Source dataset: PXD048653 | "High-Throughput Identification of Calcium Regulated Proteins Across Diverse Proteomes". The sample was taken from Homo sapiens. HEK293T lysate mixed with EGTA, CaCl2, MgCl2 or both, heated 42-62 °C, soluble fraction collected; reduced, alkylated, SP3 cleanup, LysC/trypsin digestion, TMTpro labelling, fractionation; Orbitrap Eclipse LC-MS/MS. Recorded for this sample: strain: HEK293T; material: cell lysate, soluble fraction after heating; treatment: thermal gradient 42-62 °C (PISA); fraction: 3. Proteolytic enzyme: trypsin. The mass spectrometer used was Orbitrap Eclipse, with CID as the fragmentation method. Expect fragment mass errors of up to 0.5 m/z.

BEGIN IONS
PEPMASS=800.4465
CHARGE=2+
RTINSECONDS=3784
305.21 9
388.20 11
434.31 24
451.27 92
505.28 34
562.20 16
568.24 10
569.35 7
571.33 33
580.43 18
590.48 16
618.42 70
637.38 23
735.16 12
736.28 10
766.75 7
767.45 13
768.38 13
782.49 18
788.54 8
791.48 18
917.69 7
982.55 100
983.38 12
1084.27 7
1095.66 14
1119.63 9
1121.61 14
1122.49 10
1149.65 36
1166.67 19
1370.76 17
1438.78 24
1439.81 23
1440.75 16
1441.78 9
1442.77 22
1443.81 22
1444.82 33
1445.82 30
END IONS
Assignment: [TMTpro]-EALPTW[Dioxidation]DK[TMTpro]
Probability correct: 0.85
Precursor mass error: -1.0 ppm | Matched intensity: 53% | From protein: COP9 signalosome complex subunit 4 (COPS4, Q9BT78) | Species: Homo sapiens | Stretches of unproven order: P4-D7
Matched peaks:
982.55 → y5
451.27 → y1
618.42 → b3
1149.65 → b7
505.28 → b2
434.31 → b1
1166.67 → y7
791.48 → p-H2O^2
590.48 → a3
1095.66 → y6
1121.61 → a7
767.45 → y3-NH3
983.38 → y5 M+1
788.54 → a5